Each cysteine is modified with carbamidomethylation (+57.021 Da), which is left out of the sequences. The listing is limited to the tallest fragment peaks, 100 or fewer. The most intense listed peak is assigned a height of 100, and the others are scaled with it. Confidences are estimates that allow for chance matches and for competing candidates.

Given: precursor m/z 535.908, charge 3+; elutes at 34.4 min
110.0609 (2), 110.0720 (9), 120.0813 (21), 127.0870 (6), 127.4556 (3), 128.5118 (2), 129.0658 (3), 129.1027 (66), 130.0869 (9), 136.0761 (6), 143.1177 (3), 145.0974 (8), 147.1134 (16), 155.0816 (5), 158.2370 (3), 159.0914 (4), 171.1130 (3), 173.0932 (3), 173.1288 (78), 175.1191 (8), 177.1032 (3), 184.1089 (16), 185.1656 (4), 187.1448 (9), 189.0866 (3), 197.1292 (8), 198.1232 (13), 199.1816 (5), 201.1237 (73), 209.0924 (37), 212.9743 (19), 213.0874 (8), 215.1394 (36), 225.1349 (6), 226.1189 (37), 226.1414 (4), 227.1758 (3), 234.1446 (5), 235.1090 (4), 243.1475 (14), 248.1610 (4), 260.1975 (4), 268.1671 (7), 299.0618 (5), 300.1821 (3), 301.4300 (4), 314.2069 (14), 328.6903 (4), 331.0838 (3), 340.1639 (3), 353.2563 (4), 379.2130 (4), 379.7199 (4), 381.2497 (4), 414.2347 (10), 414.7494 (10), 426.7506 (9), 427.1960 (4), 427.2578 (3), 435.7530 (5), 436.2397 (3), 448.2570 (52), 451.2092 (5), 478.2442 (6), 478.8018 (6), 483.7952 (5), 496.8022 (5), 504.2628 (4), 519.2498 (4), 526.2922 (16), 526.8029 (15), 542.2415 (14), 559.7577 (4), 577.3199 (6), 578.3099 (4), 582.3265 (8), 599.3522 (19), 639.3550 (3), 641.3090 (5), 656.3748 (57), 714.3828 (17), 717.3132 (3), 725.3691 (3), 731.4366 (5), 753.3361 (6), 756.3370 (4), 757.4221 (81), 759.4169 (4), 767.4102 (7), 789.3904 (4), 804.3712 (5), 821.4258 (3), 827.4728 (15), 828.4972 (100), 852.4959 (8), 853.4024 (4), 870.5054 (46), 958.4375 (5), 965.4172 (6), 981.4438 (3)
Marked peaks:
y4 542.2415
imm(H) 110.0720
y1 175.1191
a2 145.0974
b9 965.4172
b7 753.3361
y4-CH4SO 478.2442
imm(Y) 136.0761
b2-H2O 155.0816
y5 641.3090
y10^2 559.7577
y7 853.4024
y7^2 427.1960
y7-CH4SO 789.3904
y6 756.3370
imm(W) 159.0914
b2 173.0932
y12^2 717.3132
y9 981.4438
Proposed peptide: ATWEHGAPDVGM[+15.9949]YR, 0.90
Mods: oxidation on M12 | Calculated monoisotopic mass: 1604.7042 Da | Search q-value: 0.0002 | Protein match: Collagen alpha-1(XII) chain (col12a1b, A0A8M6YUY1) | Protein positions: 1676-1689 | Organism: Danio rerio | Precursor neutral mass: 1604.702 Da

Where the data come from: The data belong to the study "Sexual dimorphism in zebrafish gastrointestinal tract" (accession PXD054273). Sample species: Danio rerio. Experimental condition: material: gastrointestinal tract. Proteins were proteolysed with trypsin. Setup: Q Exactive HF, HCD.